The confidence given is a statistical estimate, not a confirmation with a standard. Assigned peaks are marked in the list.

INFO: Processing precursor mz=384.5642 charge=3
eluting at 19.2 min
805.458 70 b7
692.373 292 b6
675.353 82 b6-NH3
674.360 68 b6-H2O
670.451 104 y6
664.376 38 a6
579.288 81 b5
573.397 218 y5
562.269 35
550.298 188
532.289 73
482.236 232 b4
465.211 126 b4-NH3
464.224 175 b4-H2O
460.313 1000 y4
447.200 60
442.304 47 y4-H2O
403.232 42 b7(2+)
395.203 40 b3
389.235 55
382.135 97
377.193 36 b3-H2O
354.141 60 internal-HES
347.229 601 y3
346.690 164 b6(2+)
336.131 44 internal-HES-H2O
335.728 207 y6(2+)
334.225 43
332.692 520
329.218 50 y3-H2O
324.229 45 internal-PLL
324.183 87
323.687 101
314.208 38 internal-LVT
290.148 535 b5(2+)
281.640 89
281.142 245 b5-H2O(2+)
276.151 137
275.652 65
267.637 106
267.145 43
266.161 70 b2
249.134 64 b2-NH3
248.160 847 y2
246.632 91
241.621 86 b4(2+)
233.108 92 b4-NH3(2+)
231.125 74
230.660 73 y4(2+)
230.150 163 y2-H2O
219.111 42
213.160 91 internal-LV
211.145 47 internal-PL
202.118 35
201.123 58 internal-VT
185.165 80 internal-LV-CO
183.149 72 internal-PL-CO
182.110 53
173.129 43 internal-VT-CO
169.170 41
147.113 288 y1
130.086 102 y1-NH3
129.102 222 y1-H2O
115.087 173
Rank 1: KHESPLLVTK 99%
Modifications: none
Molecular formula: C52H90N14O15
Calculated mass: 1150.6710 Da
Precursor mass error: -0.2 ppm
Share of listed intensity explained: 76%
Precursor neutral mass: 1150.671 Da
Order taken from the database: K1-H2

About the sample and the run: Fragmentation method: HCD. Sample: chemically synthesised peptides.